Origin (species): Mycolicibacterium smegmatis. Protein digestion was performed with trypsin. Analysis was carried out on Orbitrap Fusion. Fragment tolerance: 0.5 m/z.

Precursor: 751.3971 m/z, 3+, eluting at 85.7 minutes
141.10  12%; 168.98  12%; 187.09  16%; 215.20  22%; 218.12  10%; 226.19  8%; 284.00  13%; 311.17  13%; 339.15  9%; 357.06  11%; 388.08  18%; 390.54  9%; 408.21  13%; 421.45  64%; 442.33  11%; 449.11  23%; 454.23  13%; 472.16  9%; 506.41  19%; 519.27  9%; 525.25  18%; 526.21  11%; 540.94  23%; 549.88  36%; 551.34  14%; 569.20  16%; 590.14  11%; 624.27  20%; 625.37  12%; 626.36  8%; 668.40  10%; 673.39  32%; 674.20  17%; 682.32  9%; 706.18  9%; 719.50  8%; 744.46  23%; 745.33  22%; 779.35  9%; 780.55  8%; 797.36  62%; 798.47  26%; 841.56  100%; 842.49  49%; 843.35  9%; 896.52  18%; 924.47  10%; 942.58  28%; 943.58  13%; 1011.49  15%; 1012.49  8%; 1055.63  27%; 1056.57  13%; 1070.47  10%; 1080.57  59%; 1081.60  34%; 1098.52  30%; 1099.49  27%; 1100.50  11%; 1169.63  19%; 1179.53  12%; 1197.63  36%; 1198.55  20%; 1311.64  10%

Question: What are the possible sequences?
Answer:
#1 EARPDIDVDSVLTPAGLDAVAK (firm, 99%)

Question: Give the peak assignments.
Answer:
841.56: y9
421.45: y9^2+
797.36: b7
1080.57: b10-H2O
1197.63: b11
549.88: b10^2+
1081.60: b10-H2O 13C
673.39: y7
1098.52: b10
942.58: y10
1055.63: y11
1099.49: b10 13C
798.47: b7 13C
744.46: y8
1198.55: b11 13C
506.41: b9^2+
896.52: b8
674.20: y7 13C
569.20: b5
1011.49: b9
551.34: b5-H2O
454.23: b4
943.58: y10 13C
1056.57: y11 13C
357.06: b3
218.12: y2
339.15: b3-H2O
682.32: b6
779.35: b7-H2O
719.50: y15-H2O^2+
1012.49: b9 13C

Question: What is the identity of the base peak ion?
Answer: The peak at m/z 841.56 comes from y9, that is, the last 9 residues (PAGLDAVAK), charge 1+.

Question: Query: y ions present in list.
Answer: y2, y7, y8, y9, y10 and y11.

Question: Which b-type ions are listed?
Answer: b3, b4, b5, b6, b7, b8, b9, b10 and b11.

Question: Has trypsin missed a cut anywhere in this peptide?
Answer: No, none.